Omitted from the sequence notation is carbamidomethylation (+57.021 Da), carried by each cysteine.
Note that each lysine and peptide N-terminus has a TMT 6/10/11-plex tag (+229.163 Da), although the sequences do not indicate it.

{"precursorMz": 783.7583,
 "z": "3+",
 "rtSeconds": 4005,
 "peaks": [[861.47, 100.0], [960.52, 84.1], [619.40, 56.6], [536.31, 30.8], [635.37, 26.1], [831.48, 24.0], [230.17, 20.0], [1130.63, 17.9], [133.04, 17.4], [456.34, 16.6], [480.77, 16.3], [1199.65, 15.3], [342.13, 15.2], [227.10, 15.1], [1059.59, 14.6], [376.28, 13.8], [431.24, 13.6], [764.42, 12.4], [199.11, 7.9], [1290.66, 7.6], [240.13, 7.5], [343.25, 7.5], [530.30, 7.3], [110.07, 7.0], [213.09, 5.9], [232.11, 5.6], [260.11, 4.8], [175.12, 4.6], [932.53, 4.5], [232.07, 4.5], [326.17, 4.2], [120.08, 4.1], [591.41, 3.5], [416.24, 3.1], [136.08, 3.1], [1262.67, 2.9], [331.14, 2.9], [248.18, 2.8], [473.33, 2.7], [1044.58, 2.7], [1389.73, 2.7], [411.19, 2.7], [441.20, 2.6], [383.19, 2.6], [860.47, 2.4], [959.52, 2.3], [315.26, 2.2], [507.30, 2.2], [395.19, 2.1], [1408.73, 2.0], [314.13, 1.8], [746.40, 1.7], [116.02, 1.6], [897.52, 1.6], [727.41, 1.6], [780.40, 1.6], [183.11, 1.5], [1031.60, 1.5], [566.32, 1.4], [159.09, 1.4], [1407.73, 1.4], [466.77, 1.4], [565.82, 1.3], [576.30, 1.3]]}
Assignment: ILYPDEVACVVPEVCK
Posterior probability: 99%
Lower-ranked matches: none found
Mods: only the fixed ones; Formula: C100[13C]8H175N21[15N]2O30S2; Precursor mass error: +0.2 ppm; Bond coverage: 14 of 15; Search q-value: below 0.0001; Observed mass: 2348.253 Da; Residues the ladder does not order: P4-D5
Fragment matches: imm. C(cam) 133.04, imm. Y 136.08, PE-CO internal 199.11, PD internal 213.09, PE internal 227.10, tag ion 230.17, AC internal 232.07, CV-CO internal 232.11, CV internal 260.11, a1+ 315.26, VPE internal 326.17, VAC internal 331.14, PDE internal 342.13, b1+ 343.25, y1+ 376.28, y5++ 431.24, PDEV internal 441.20, b2+ 456.34, y2+ 536.31, a3+ 591.41, b3+ 619.40, y3+ 635.37, y4-H2O+ 746.40, y4+ 764.42, b5+ 831.48, y5+ 861.47, a6+ 932.53, b6+ 960.52, a7+ 1031.60, b7+ 1059.59, b8+ 1130.63, a9+ 1262.67, b9+ 1290.66, b10+ 1389.73

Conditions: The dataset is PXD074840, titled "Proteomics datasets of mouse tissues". This one is from Mus musculus. Sample conditions: strain: C57BL/6N; sex: male and female mixed in TMT set. The protease here was trypsin. Note that the data were acquired on Orbitrap Exploris 240 with HCD fragmentation.